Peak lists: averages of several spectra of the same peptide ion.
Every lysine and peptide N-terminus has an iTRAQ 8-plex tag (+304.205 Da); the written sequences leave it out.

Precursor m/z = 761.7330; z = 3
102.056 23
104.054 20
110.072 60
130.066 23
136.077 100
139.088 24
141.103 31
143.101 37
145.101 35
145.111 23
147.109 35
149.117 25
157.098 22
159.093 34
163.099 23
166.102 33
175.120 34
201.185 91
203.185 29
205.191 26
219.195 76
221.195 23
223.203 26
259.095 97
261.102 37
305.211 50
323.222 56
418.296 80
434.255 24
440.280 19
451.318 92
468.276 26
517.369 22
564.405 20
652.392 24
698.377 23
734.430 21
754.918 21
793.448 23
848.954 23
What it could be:
1. YPDLPITVTTMTPTGSER: 0.60
Fragment assignments: 175.120: y1+ | 468.276: b1+ | 793.448: b4+ | 440.280: a1+ | 102.056: imm(E) | 104.054: imm(M) | 136.077: imm(Y) | 305.211: cleaved tag

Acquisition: Sampled organism(s): Escherichia coli. Fragmentation | HCD.